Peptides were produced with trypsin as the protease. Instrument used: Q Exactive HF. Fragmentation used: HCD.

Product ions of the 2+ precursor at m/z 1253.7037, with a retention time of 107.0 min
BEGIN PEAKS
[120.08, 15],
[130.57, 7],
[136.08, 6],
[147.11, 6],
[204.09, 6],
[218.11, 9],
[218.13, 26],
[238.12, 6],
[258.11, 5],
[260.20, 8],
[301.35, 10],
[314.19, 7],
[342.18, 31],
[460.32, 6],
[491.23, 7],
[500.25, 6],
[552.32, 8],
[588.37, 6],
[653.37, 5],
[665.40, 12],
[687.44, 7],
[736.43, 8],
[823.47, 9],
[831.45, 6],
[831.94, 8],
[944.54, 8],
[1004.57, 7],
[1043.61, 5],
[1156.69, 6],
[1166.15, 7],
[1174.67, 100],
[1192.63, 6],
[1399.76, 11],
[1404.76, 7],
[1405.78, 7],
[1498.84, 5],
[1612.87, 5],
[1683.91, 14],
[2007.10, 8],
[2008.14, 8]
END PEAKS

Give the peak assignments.
mz,ion
147.11,y1
260.20,y2
460.32,y4
588.37,y5
687.44,y6
944.54,y8
1043.61,y9
1156.69,y10
1399.76,y12
1498.84,y13
1612.87,y14
1683.91,y15
1174.67,y21(2+)
500.25,b5
823.47,b8
1166.15,y21-NH3(2+)
238.12,b3-H2O
258.11,QE internal
342.18,PPF internal
665.40,PPFPLI internal
120.08,immonium F

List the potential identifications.
ASPPFPLIANVQDLVQEVQTVLK (prob. 99%)

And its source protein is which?
Protein PALS1 (Pals1, Q9JLB2), residues 176 to 198.

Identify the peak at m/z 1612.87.
The ion y14 gives the peak at m/z 1612.87; it corresponds to the last 14 residues (NVQDLVQEVQTVLK), charge 1+.